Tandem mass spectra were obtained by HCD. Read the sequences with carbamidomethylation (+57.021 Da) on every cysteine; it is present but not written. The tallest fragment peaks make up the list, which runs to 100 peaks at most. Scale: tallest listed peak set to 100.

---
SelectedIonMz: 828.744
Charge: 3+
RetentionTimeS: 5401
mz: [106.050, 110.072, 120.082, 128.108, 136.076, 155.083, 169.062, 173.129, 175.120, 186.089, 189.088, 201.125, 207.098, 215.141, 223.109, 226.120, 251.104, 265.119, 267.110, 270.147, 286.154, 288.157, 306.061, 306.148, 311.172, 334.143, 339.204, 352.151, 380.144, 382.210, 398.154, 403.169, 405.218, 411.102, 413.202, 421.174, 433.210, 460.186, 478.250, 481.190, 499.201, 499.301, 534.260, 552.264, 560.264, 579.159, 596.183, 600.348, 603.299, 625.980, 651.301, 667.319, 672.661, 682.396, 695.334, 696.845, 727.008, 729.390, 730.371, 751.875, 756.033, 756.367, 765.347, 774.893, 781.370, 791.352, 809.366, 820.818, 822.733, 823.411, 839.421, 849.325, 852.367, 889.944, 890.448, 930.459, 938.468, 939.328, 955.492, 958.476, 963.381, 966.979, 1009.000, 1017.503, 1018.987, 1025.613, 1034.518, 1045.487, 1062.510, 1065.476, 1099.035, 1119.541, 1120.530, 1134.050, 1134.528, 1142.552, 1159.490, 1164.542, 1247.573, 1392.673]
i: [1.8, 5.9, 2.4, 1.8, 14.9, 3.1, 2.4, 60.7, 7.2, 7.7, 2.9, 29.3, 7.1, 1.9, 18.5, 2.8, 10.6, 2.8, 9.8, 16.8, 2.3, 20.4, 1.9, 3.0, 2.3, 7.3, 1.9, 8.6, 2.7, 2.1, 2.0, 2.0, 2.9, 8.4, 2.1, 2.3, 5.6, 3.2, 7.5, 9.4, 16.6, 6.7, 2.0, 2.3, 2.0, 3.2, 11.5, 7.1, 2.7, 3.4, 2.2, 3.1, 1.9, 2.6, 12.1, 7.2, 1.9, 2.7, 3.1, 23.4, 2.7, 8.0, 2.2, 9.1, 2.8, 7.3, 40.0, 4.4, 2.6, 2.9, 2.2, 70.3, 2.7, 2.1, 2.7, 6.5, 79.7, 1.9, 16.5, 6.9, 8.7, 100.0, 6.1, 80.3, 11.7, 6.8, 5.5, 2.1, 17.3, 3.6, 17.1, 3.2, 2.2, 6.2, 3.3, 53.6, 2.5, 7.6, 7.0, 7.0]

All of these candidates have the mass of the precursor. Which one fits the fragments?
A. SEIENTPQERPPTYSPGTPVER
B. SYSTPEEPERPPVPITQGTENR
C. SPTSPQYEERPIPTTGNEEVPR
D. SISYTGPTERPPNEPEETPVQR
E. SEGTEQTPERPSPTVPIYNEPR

D
Count of matched b and y ions: 1 for A, 2 for B, 1 for C, 19 for D and 1 for E.

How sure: 0.99
Explained peaks: y17 2+ at 966.979, y18 2+ at 1017.503, y16 2+ at 938.468, a2 at 173.129, y20 2+ at 1142.552, b2 at 201.125, b3 at 288.157, internal SY-CO at 223.109, y19 2+ at 1099.035, b3-H2O at 270.147, y8 at 955.492, imm Y at 136.076, internal SY at 251.104, y13 2+ at 774.893, internal SYT at 352.151, b14-H2O 2+ at 756.367, y8 2+ at 478.250, internal SYT-H2O at 334.143, y1 at 175.120, y12 2+ at 696.845, y5 at 600.348, y12 at 1392.673, y17-NH3 2+ at 958.476, y4 at 499.301, y20-NH3 2+ at 1134.050, y18-NH3 2+ at 1009.000, b4-H2O at 433.210, internal GP at 155.083, internal YT at 265.119, y6 at 729.390, y15 2+ M+1 at 890.448, precursor-H2O 3+ at 822.733, b5 at 552.264, y2-NH3 at 286.154, y14 2+ at 839.421, y15 2+ at 889.944, b5-H2O at 534.260